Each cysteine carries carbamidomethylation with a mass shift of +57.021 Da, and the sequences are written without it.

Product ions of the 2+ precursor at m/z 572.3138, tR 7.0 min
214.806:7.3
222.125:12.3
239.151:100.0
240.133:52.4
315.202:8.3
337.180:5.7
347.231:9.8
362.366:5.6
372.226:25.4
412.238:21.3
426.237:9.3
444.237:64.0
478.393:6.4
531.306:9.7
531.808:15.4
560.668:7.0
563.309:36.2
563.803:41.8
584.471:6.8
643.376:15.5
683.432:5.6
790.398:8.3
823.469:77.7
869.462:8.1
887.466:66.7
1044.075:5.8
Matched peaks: 239.151 (b2-H2O+) | 240.133 (b2-NH3+) | 315.202 (y3+) | 372.226 (y4+) | 412.238 (y8-CH4SO++) | 426.237 (AK(lac)GP internal) | 444.237 (y8++) | 563.309 (precursor-H2O++) | 563.803 (precursor-NH3++) | 643.376 (y6+) | 823.469 (y8-CH4SO+) | 887.466 (y8+)
Top candidate: QKPM(ox)AK(lac)GPAK, high
Modifications: oxidation on M4 and lactylation on K6 | Molecular formula: C49H86N14O15S | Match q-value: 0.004 | Protein: Tyrosine--tRNA ligase, cytoplasmic (YARS1, P54577) | Position in protein: 347-356 | Species: Homo sapiens | Precursor neutral mass: 1142.613 Da

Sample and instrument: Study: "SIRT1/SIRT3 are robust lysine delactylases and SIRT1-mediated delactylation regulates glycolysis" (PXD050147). The biological source of the sample is Homo sapiens. Sample details: strain: HepG2; material: cells; health: hepatoblastoma; genotype: wild type; extract: lysine lactylation peptide enrichment (pan anti-Kla). Protease: trypsin. The measurements used Q Exactive HF as the mass spectrometer and HCD for fragmentation.